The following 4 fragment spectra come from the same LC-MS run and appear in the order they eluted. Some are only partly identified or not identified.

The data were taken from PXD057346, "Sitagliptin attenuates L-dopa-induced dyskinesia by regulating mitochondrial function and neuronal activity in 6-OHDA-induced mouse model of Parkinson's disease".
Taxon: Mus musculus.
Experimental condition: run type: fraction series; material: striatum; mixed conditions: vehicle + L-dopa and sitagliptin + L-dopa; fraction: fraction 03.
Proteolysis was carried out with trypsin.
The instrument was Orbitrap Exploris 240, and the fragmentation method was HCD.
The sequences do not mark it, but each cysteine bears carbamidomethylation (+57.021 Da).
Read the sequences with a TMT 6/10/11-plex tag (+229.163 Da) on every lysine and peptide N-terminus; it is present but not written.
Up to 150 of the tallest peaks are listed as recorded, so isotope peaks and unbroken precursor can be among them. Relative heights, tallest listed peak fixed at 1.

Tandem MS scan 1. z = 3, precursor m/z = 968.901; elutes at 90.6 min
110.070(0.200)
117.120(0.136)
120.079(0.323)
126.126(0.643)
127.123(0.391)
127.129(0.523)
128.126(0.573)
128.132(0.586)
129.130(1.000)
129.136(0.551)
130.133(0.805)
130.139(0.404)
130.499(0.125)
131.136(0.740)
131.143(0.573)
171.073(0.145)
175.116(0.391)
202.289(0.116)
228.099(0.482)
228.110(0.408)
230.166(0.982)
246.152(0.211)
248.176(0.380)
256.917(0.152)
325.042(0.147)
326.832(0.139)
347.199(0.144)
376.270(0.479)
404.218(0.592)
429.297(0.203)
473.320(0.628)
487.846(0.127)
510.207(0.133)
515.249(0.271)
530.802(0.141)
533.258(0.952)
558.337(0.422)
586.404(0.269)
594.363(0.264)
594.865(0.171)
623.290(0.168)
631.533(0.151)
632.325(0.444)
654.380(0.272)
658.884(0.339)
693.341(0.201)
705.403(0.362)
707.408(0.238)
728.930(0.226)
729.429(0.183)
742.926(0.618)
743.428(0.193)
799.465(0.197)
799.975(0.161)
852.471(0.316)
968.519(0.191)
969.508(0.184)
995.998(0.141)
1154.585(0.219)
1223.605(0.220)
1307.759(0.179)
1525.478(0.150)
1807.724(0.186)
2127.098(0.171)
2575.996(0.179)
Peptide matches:
1) SVSLVKDEPALPPEGELVLPK [highly likely, 90%]
Formula: C125[13C]12H229N26[15N]3O38; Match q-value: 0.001
Fragment ions:
376.270 y1
473.320 y2
586.404 y3
1307.759 y10
654.380 y10++
594.363 b7++
658.884 b8++
707.408 b9++
742.926 b10++
799.465 b11++
510.207 internal-PPEGE
623.290 internal-PPEGEL
230.166 tag ion
126.126 tag reporter
127.123 tag reporter
127.129 tag reporter
128.126 tag reporter
128.132 tag reporter
129.130 tag reporter
129.136 tag reporter
130.133 tag reporter
130.139 tag reporter
131.136 tag reporter
131.143 tag reporter
594.865 b7++ isotope
743.428 b10++ isotope

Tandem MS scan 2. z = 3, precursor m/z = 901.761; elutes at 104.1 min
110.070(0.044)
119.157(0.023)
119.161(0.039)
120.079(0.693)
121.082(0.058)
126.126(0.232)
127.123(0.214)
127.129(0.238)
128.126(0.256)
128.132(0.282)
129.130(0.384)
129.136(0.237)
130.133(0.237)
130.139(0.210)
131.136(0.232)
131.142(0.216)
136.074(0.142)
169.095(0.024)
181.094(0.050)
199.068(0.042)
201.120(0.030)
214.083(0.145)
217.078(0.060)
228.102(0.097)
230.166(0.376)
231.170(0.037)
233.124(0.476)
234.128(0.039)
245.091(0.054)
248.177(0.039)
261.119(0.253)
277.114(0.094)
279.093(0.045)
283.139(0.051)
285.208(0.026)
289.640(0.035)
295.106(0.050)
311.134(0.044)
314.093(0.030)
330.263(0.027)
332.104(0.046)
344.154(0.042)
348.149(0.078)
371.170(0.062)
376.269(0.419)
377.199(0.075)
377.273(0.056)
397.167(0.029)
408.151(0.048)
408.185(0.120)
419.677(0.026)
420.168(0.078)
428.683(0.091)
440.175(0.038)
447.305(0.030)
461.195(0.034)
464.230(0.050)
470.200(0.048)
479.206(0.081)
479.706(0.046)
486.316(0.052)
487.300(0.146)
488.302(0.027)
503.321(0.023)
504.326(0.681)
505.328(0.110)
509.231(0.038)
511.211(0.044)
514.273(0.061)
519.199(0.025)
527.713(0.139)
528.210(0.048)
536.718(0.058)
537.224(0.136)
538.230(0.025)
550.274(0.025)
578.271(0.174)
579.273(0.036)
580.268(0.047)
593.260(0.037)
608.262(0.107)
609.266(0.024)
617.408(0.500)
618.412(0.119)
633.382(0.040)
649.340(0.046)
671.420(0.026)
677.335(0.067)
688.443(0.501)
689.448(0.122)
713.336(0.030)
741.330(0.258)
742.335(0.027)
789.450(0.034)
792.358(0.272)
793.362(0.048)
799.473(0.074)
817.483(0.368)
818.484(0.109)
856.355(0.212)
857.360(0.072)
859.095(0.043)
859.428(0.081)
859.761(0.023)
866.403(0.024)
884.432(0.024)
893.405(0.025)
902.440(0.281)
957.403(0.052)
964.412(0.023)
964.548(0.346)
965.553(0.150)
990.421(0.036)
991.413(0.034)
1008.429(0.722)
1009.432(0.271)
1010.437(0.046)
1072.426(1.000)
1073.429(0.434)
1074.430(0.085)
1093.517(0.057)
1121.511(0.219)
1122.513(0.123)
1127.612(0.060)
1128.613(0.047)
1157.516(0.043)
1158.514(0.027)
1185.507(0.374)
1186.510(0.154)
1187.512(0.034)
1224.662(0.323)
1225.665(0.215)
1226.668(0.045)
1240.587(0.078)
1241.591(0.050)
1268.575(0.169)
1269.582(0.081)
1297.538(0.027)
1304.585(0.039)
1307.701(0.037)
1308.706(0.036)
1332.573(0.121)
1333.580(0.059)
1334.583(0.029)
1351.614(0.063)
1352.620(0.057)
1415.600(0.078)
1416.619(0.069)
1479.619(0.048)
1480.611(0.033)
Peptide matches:
1) M[+15.9949]SNYDTDLFM[+15.9949]PYFEAIQK [almost certain, 99%]
Formula: C117[13C]8H185N23[15N]2O37S2; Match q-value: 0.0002
Fragment ions:
376.269 y1
504.326 y2
617.408 y3
688.443 y4
817.483 y5
964.548 y6
1127.612 y7
1224.662 y8
377.199 b1
464.230 b2
578.271 b3
741.330 b4
856.355 b5
957.403 b6
1072.426 b7
1185.507 b8
1332.573 b9
1479.619 b10
486.316 y2-H2O
487.300 y2-NH3
671.420 y4-NH3
799.473 y5-H2O
1307.701 y9-CH4SO
514.273 b3-CH4SO
677.335 b4-CH4SO
792.358 b5-CH4SO
893.405 b6-CH4SO
1008.429 b7-CH4SO
1121.511 b8-CH4SO
1268.575 b9-CH4SO
550.274 a3
713.336 a4
1157.516 a8
1304.585 a9
199.068 internal-DT-H2O
217.078 internal-DT
233.124 internal-PY-CO
245.091 internal-M[+15.9949]P
261.119 internal-PY
277.114 internal-FE
279.093 internal-YD
283.139 internal-YF-CO
295.106 internal-FM[+15.9949]
311.134 internal-YF
314.093 internal-DTD-H2O
332.104 internal-DTD
348.149 internal-FEA
408.151 internal-M[+15.9949]PY
408.185 internal-PYF
440.175 internal-YFE
511.211 internal-YFEA
537.224 internal-PYFE
608.262 internal-PYFEA
120.079 imm(F)
136.074 imm(Y)
230.166 tag ion
126.126 tag reporter
127.123 tag reporter
127.129 tag reporter
128.126 tag reporter
128.132 tag reporter
129.130 tag reporter
129.136 tag reporter
130.133 tag reporter
130.139 tag reporter
131.136 tag reporter
131.142 tag reporter
121.082 imm(F) isotope
231.170 tag ion isotope
234.128 internal-PY-CO isotope
377.273 y1 isotope
488.302 y2-NH3 isotope
505.328 y2 isotope
538.230 internal-PYFE isotope
579.273 b3 isotope
609.266 internal-PYFEA isotope
618.412 y3 isotope
689.448 y4 isotope
742.335 b4 isotope
793.362 b5-CH4SO isotope
818.484 y5 isotope
857.360 b5 isotope
965.553 y6 isotope
1009.432 b7-CH4SO isotope
1010.437 b7-CH4SO 2nd isotope
1073.429 b7 isotope
1074.430 b7 2nd isotope
1122.513 b8-CH4SO isotope
1128.613 y7 isotope
1158.514 a8 isotope
1186.510 b8 isotope
1187.512 b8 2nd isotope
1225.665 y8 isotope
1226.668 y8 2nd isotope
1269.582 b9-CH4SO isotope
1308.706 y9-CH4SO isotope
1333.580 b9 isotope
1334.583 b9 2nd isotope
1480.611 b10 isotope

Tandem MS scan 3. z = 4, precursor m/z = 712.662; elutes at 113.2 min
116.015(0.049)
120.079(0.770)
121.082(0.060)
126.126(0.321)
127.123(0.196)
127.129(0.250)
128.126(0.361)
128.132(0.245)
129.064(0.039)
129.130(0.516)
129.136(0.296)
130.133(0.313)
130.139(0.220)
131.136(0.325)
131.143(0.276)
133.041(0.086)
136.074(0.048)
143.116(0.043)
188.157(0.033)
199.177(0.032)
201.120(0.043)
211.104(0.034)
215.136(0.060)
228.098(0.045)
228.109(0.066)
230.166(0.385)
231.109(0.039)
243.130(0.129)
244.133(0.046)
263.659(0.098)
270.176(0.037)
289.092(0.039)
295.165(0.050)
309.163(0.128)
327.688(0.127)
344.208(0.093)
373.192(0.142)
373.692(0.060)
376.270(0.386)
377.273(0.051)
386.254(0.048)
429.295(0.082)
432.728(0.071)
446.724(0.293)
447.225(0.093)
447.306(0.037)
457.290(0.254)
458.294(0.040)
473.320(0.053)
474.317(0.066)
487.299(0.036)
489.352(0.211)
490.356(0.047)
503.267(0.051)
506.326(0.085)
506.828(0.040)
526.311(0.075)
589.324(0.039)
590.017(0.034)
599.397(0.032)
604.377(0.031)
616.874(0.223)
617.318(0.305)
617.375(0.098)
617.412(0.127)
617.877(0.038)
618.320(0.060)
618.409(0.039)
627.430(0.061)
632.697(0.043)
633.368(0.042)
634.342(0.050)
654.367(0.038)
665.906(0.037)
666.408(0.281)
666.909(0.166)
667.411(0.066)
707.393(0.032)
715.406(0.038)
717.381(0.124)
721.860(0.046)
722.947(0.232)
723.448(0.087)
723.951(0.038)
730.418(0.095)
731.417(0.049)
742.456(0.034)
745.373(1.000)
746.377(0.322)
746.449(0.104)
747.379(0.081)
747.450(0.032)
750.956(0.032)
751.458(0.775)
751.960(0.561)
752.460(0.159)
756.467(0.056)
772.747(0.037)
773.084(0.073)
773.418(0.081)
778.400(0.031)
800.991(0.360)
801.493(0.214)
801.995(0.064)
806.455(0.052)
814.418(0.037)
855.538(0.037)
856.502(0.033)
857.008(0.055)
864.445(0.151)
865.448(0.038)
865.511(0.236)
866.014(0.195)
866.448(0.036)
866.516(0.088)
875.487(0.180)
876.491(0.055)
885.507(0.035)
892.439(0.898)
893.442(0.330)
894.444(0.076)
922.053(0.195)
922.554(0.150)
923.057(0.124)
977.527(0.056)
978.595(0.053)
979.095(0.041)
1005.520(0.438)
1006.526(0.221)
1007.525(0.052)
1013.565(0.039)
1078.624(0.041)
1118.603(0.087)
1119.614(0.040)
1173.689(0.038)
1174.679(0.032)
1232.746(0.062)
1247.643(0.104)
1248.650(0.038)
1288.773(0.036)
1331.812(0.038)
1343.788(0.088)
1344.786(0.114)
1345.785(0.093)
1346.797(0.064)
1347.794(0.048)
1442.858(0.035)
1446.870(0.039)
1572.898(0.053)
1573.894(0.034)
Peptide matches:
1) NICQFLLEVGIVKEEQLK [almost certain, 99%]
Formula: C121[13C]12H222N27[15N]3O35S; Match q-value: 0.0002
Fragment ions:
376.270 y1
489.352 y2
617.412 y3
746.449 y4
875.487 y5
1232.746 y6
616.874 y6++
1331.812 y7
666.408 y7++
722.947 y8++
751.458 y9++
800.991 y10++
865.511 y11++
922.053 y12++
978.595 y13++
344.208 b1
457.290 b2
617.318 b3
745.373 b4
892.439 b5
1005.520 b6
1118.603 b7
1247.643 b8
599.397 y3-H2O
742.456 y9-H2O++
856.502 y11-H2O++
429.295 a2
589.324 a3
717.381 a4
864.445 a5
977.527 a6
215.136 internal-LE-CO
243.130 internal-LE
270.176 internal-VGI
289.092 internal-CQ
487.299 internal-KE
627.430 internal-GIVK
715.406 internal-VKEE
120.079 imm(F)
133.041 imm(C(cam))
230.166 tag ion
126.126 tag reporter
127.123 tag reporter
127.129 tag reporter
128.126 tag reporter
128.132 tag reporter
129.130 tag reporter
129.136 tag reporter
130.133 tag reporter
130.139 tag reporter
131.136 tag reporter
131.143 tag reporter
121.082 imm(F) isotope
244.133 internal-LE isotope
377.273 y1 isotope
458.294 b2 isotope
490.356 y2 isotope
617.375 y6++ isotope
617.877 y6++ 2nd isotope
666.909 y7++ isotope
667.411 y7++ 2nd isotope
723.448 y8++ isotope
723.951 y8++ 2nd isotope
746.377 b4 isotope
747.379 b4 2nd isotope
747.450 y4 isotope
751.960 y9++ isotope
752.460 y9++ 2nd isotope
801.493 y10++ isotope
801.995 y10++ 2nd isotope
857.008 y11-H2O++ isotope
865.448 a5 isotope
866.014 y11++ isotope
866.448 a5 2nd isotope
866.516 y11++ 2nd isotope
876.491 y5 isotope
893.442 b5 isotope
894.444 b5 2nd isotope
922.554 y12++ isotope
923.057 y12++ 2nd isotope
979.095 y13++ isotope
1006.526 b6 isotope
1007.525 b6 2nd isotope
1119.614 b7 isotope
1248.650 b8 isotope

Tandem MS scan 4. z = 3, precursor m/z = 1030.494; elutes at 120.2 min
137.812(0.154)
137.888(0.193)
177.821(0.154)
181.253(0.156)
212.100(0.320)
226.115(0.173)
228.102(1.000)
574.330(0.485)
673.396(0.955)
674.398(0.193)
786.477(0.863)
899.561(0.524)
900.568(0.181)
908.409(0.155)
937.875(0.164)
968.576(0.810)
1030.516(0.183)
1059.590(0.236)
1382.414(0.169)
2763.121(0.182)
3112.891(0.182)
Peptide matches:
1) GTSVVLICPQDGM[+15.9949]EAIPNPFVQQQDT [about even, 60%]
Fragment ions:
574.330 b4
673.396 b5
786.477 b6
899.561 b7
1059.590 b8
212.100 internal-PN
226.115 internal-PQ
674.398 b5 isotope
900.568 b7 isotope